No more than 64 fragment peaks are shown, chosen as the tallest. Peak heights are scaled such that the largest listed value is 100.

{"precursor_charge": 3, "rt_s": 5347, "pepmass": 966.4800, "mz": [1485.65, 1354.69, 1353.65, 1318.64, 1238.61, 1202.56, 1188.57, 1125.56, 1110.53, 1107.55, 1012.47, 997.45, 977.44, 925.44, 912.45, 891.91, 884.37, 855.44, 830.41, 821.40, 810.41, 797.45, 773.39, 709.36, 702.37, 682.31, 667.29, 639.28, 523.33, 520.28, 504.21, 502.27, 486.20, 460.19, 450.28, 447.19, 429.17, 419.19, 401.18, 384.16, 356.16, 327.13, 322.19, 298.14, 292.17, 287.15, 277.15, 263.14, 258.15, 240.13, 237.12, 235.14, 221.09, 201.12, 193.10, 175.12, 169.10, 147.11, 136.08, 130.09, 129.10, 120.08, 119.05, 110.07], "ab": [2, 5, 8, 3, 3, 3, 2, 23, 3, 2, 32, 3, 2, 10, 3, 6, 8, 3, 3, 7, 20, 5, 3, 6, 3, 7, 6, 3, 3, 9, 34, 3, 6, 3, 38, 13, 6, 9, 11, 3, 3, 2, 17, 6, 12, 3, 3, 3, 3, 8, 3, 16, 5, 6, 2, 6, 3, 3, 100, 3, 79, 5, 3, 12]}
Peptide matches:
1) VYKEM(+15.99)YKTDLEKDIISDTSGDFRK	high
Mods: oxidation on M5 | Backbone bonds with an ion: 11 of 23
Ions assigned: 136.08: immonium Y, 129.10: y1-H2O, 450.28: y3, 1012.47: y9, 1125.56: y10, 810.41: y7, 235.14: a2, 292.17: YK internal, 925.44: y8, 520.28: b4, 240.13: KE-H2O internal, 1353.65: y12, 821.40: b13-H2O(2+), 709.36: y6, 201.12: IS internal, 120.08: immonium F, 830.41: b13(2+), 258.15: KE internal, 130.09: y1-NH3, 147.11: y1, 263.14: b2, 502.27: b4-H2O, 1107.55: y10-H2O

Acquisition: The origin of the sample is Homo sapiens. Sample conditions: strain: HUVEC (primary human umbilical vein endothelial cells); material: endothelial cells; treatment: interleukin 1-beta; extract: cytoplasmic fraction; method: Q Exactive, data-dependent acquisition, label-free. Enzyme used for proteolysis: trypsin. For these spectra the fragmentation method was HCD.